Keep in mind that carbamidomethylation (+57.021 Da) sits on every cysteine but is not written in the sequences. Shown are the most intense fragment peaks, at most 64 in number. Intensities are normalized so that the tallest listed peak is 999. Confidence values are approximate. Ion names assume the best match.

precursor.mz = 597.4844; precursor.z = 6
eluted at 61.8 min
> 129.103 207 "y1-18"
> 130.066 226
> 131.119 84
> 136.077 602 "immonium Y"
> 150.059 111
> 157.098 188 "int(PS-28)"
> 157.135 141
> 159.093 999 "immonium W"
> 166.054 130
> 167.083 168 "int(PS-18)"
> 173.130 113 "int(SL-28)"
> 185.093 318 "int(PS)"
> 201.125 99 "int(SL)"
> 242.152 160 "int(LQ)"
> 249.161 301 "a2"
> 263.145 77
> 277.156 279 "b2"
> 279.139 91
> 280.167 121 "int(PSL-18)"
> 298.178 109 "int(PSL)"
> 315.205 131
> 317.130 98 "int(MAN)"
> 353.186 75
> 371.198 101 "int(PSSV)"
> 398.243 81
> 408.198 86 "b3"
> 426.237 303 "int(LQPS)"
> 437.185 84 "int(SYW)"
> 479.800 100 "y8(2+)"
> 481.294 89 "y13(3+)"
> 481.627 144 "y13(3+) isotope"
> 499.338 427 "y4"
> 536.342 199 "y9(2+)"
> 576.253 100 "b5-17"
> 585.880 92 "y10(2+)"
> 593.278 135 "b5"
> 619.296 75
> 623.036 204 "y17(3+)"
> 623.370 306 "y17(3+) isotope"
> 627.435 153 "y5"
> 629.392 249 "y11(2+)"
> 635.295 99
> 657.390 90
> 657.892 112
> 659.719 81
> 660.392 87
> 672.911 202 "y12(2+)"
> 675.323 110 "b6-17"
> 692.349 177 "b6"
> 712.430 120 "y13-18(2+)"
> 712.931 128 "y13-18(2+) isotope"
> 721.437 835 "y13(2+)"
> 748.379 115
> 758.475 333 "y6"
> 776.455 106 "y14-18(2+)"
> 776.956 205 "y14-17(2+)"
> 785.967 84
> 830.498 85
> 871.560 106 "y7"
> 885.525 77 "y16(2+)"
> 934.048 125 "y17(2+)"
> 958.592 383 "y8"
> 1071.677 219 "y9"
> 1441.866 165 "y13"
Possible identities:
  IYMANVENTSYWLQPSLQPSSVISIMKPVRK (confident)
Modified residues: none; Chemical formula: C162H259N41O46S2; Calculated monoisotopic mass: 3578.8629 Da; Precursor error: -0.1 ppm; Matched intensity: 83%; Backbone bonds with an ion: 16 of 30; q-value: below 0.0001; Residues the ladder does not order: I1-Y2, A4-N5, E7-Q14, S16-Q18, P28-K31

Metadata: Proteins were cut into peptides with trypsin. Precursors were fragmented using HCD; instrument: Orbitrap Exploris 480.